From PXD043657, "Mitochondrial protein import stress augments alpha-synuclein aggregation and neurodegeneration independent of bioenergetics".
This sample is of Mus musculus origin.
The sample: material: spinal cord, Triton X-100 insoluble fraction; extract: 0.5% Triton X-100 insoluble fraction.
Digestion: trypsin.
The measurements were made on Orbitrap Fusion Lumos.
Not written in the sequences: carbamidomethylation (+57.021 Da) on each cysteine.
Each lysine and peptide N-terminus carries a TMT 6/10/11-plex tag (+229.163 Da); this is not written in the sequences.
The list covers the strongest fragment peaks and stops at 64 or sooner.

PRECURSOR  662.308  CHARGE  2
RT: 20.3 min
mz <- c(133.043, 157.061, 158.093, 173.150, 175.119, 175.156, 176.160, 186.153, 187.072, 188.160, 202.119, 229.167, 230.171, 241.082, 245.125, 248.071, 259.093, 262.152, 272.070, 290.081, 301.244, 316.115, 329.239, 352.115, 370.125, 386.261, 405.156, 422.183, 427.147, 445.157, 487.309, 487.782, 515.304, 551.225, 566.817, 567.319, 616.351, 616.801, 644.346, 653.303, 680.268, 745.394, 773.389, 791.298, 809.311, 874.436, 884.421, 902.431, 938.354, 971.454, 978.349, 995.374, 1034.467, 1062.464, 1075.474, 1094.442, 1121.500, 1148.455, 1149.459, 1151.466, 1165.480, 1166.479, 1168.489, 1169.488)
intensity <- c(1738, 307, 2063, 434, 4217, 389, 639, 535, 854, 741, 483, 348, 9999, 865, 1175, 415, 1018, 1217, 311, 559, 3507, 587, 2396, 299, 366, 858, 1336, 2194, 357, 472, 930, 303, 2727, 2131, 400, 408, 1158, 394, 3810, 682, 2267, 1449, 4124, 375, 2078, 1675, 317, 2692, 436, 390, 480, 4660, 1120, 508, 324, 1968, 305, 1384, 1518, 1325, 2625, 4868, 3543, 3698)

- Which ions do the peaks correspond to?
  {"tag ion": 230.171, "y8": 995.374, "y1": 175.119, "b5": 773.389, "b4": 644.346, "a1": 301.244, "b3": 515.304, "b6": 902.431, "b1": 329.239, "y5": 680.268, "y3": 422.183, "y4": 551.225, "y6": 809.311, "y1-NH3": 158.093, "immonium C(cam)": 133.043, "a6": 874.436, "a5": 745.394, "y6²⁺": 405.156, "y2": 262.152, "y2-NH3": 245.125, "a4": 616.351, "a7": 1034.467, "EE internal": 259.093, "a3": 487.309, "EE-H2O internal": 241.082, "b2": 386.261, "GE internal": 187.072, "precursor-H2O²⁺": 653.303, "GEE internal": 316.115, "EC internal": 290.081, "b7": 1062.464, "y8-NH3": 978.349, "GEEE internal": 445.157, "y7": 938.354, "CS internal": 248.071, "y6-H2O": 791.298, "b6-H2O": 884.421, "EC-H2O internal": 272.070}

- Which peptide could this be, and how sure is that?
  VGEEEECSR (near certain)

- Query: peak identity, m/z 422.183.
  The annotation at m/z 422.183 is y3, which stands for the last 3 residues (CSR), charge 1+.